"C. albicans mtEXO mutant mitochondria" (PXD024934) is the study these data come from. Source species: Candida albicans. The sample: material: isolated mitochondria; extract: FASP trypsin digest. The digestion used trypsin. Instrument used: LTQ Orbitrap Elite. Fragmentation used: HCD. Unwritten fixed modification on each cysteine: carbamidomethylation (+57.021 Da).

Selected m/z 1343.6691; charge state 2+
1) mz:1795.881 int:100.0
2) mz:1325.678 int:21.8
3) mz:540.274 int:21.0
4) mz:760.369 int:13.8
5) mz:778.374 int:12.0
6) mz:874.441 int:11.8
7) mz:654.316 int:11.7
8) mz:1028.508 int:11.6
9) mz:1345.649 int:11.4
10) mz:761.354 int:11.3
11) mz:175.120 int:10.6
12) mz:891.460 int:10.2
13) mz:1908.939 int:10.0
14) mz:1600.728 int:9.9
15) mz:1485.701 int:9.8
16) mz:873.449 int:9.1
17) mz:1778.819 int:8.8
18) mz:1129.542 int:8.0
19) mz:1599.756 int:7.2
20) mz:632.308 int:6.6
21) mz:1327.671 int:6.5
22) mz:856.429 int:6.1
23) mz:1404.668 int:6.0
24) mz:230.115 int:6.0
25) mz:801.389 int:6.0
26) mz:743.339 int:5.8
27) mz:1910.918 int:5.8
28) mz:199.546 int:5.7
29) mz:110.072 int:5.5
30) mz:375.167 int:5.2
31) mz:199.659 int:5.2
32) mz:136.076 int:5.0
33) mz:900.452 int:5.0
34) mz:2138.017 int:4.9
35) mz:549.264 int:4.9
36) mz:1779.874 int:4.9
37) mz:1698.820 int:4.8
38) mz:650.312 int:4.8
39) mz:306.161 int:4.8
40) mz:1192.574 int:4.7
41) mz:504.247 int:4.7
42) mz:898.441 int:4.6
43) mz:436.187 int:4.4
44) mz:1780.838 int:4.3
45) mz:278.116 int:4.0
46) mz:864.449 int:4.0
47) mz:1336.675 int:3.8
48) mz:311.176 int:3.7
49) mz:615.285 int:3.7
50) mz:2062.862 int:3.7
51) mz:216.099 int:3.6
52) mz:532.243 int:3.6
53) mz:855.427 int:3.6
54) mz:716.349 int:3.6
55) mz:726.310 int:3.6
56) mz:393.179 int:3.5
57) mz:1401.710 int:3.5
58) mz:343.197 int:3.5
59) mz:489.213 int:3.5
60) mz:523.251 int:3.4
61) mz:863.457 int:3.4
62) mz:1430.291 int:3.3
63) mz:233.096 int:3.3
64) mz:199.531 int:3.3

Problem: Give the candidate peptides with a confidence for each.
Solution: LGTNYTQIPVNCPVTGAVFNPHMR, very high

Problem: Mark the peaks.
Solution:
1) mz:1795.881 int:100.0 y16
2) mz:1325.678 int:21.8 y12
3) mz:540.274 int:21.0 y4
4) mz:760.369 int:13.8 b7-H2O
5) mz:778.374 int:12.0 b7
6) mz:874.441 int:11.8 b8-NH3
7) mz:654.316 int:11.7 y5
8) mz:1028.508 int:11.6 y9
9) mz:1345.649 int:11.4 none
10) mz:761.354 int:11.3 b7-NH3
11) mz:175.120 int:10.6 y1
12) mz:891.460 int:10.2 b8
13) mz:1908.939 int:10.0 y17
14) mz:1600.728 int:9.9 none
15) mz:1485.701 int:9.8 y13
16) mz:873.449 int:9.1 b8-H2O
17) mz:1778.819 int:8.8 y16-NH3
18) mz:1129.542 int:8.0 y10
19) mz:1599.756 int:7.2 y14
20) mz:632.308 int:6.6 b6-H2O
21) mz:1327.671 int:6.5 none
22) mz:856.429 int:6.1 none
23) mz:1404.668 int:6.0 none
24) mz:230.115 int:6.0 internal TQ
25) mz:801.389 int:6.0 y6
26) mz:743.339 int:5.8 none
27) mz:1910.918 int:5.8 none
28) mz:199.546 int:5.7 none
29) mz:110.072 int:5.5 imm H
30) mz:375.167 int:5.2 internal YTQ-H2O
31) mz:199.659 int:5.2 none
32) mz:136.076 int:5.0 imm Y
33) mz:900.452 int:5.0 y7
34) mz:2138.017 int:4.9 none
35) mz:549.264 int:4.9 b5
36) mz:1779.874 int:4.9 none
37) mz:1698.820 int:4.8 y15
38) mz:650.312 int:4.8 b6
39) mz:306.161 int:4.8 y2
40) mz:1192.574 int:4.7 none
41) mz:504.247 int:4.7 none
42) mz:898.441 int:4.6 y16++
43) mz:436.187 int:4.4 none
44) mz:1780.838 int:4.3 none
45) mz:278.116 int:4.0 internal NY
46) mz:864.449 int:4.0 none
47) mz:1336.675 int:3.8 none
48) mz:311.176 int:3.7 none
49) mz:615.285 int:3.7 none
50) mz:2062.862 int:3.7 none
51) mz:216.099 int:3.6 internal TN
52) mz:532.243 int:3.6 b5-NH3
53) mz:855.427 int:3.6 none
54) mz:716.349 int:3.6 none
55) mz:726.310 int:3.6 none
56) mz:393.179 int:3.5 internal YTQ
57) mz:1401.710 int:3.5 none
58) mz:343.197 int:3.5 internal TQI
59) mz:489.213 int:3.5 none
60) mz:523.251 int:3.4 y4-NH3
61) mz:863.457 int:3.4 a8
62) mz:1430.291 int:3.3 none
63) mz:233.096 int:3.3 none
64) mz:199.531 int:3.3 none

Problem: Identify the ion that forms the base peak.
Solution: What appears at m/z 1795.881 is y16, namely the last 16 residues (PVNCPVTGAVFNPHMR), charge 1+.

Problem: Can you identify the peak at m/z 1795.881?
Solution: m/z 1795.881 is due to y16, that is, the last 16 residues (PVNCPVTGAVFNPHMR), charge 1+.